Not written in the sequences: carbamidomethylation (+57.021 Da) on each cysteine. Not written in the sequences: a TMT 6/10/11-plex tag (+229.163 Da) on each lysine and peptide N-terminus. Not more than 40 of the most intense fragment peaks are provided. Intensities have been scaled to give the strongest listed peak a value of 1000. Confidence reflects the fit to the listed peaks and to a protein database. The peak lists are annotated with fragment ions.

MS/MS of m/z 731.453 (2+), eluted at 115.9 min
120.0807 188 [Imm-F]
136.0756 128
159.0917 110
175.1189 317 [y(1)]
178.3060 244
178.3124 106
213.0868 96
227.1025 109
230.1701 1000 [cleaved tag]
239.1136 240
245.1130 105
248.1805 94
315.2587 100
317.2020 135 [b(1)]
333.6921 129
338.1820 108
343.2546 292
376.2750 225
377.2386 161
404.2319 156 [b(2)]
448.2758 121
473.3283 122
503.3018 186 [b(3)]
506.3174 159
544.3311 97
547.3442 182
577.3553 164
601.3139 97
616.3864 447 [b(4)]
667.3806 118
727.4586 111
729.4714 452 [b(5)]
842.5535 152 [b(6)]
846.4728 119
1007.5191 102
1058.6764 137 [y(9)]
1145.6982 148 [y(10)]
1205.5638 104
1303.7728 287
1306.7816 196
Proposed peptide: SSVLLIQAFVR
Probability: 0.99
Modifications: only the fixed ones | Formula: C65[13C]4H117N16[15N]O17 | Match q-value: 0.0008 | Protein match: Unconventional myosin-Ia (Myo1a, O88329) | Protein positions: 745-755 | Organism: Mus musculus

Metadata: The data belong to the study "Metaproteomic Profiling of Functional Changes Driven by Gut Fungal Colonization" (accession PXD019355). The sample under study is from Mus musculus. Experimental condition: material: jejunal tissue. Protease: trypsin. The measurements used Orbitrap Fusion Lumos as the mass spectrometer and HCD for fragmentation.